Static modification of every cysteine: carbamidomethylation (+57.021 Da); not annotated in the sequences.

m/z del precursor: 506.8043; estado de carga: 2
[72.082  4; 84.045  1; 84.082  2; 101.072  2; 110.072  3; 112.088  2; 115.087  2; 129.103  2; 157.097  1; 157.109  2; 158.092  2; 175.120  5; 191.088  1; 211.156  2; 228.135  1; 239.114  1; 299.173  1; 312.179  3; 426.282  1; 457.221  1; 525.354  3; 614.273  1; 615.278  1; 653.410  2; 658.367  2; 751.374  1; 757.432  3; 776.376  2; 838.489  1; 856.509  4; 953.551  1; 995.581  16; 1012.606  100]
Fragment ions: 1012.606 -> precursor | 175.120 -> y1 | 72.082 -> imm. V | 856.509 -> y8 | 757.432 -> y7 | 525.354 -> b5 | 112.088 -> imm. R-NH3 | 653.410 -> b6 | 158.092 -> y1-NH3 | 157.109 -> y1-H2O | 101.072 -> imm. Q | 658.367 -> y6 | 426.282 -> b4 | 838.489 -> b8 | 84.045 -> imm. Q-NH3
Hits:
1) RVVAVQQGR [99%]
Mods: none | Theoretical neutral mass: 1011.5938 Da | Intensity explained: 75% | Bonds covered: 7 of 8 | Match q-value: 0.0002 | Source protein: Acyl-CoA thioesterase 2 (tesB1, A0ABY3YVN0) | Protein positions: 91-99 | Taxon: Streptomyces rimosus | Precursor neutral mass: 1011.594 Da | Order taken from the database: Q7-G8

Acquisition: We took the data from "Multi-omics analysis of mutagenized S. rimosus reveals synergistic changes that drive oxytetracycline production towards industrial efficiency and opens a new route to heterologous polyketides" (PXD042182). The sample derives from Streptomyces rimosus subsp. rimosus. The sample: material: cells. The enzyme used for digestion was trypsin. The experiment used Q Exactive HF as its mass spectrometer. Charge deconvolution was applied to those fragments whose charge was readable.